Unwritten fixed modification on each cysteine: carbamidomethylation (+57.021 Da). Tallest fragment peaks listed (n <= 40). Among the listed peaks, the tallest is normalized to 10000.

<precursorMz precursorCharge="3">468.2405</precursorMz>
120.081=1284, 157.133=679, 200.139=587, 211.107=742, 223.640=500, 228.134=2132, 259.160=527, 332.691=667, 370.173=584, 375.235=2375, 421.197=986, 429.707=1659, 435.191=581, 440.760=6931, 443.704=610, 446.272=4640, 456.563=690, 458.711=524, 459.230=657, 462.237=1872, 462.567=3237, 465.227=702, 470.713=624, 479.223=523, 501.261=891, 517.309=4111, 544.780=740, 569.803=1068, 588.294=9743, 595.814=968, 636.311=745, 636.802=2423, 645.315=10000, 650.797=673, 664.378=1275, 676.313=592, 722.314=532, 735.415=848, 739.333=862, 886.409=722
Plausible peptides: {"LNSSHEAFAASLR": "very high"}
Molecular formula: C60H95N19O20
Precursor mass error: -0.3 ppm
Share of listed intensity explained: 77%
Precursor neutral mass: 1401.700 Da
Residues the ladder does not order: H5-E6, S11-R13
Ion assignments: 645.315 (y12++); 588.294 (y11++); 446.272 (y4); 517.309 (y5); 462.567 (parent-NH3+++); 636.802 (y12-NH3++); 375.235 (y3); 228.134 (b2); 462.237 (parent-H2O+++); 120.081 (Imm-F); 664.378 (y6); 501.261 (y9++); 739.333 (b7); 735.415 (y7); 636.311 (y12-H2O++); 211.107 (b2-NH3); 544.780 (y10++); 886.409 (b8); 332.691 (y6++); 470.713 (b9-NH3++); 443.704 (b8++); 200.139 (a2); 370.173 (b7++); 435.191 (b8-NH3++); 722.314 (b7-NH3); 259.160 (y5++); 479.223 (b9++); 223.640 (y4++)

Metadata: Conditions of this sample: run type: standard. Fragmentation by HCD. Origin: chemical peptide synthesis.